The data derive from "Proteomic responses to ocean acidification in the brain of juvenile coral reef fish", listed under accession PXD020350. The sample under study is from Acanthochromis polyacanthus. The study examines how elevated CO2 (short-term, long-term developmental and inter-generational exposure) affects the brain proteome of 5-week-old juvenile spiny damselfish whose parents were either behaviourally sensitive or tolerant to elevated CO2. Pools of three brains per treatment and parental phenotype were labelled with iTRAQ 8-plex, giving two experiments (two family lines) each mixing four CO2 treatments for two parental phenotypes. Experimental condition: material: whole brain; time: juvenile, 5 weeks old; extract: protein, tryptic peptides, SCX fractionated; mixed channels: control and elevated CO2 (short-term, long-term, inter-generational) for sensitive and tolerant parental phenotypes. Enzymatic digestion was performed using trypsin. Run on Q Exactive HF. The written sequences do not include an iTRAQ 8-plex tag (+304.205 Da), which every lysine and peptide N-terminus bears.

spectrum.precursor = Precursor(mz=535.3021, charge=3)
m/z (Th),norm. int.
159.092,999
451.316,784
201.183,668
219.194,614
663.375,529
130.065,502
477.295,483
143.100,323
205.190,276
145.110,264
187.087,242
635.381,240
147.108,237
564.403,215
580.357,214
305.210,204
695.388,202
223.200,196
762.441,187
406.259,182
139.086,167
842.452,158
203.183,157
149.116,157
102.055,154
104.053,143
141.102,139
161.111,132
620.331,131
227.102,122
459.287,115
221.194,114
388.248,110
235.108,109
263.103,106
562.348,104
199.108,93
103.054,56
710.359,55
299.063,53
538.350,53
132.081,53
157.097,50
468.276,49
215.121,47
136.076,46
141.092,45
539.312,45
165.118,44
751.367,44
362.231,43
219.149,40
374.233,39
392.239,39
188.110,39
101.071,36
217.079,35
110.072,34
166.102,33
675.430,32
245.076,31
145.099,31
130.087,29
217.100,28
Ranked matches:
- TAWVFDEK (prob. 0.99)
Formula: C61[13C]14H114N16[15N]2O20
Calculated mass: 1602.8867 Da
Intensity explained: 42%
Backbone bonds with an ion: 7 of 7
Precursor neutral mass: 1602.884 Da
Stretches of unproven order: none
Annotation:
m/z 102.055: imm E
m/z 159.092: imm W
m/z 305.210: whole tag
m/z 406.259: b1
m/z 451.316: y1
m/z 459.287: b2-H2O
m/z 477.295: b2
m/z 562.348: y2-H2O
m/z 580.357: y2
m/z 635.381: a3
m/z 663.375: b3
m/z 695.388: y3
m/z 762.441: b4
m/z 842.452: y4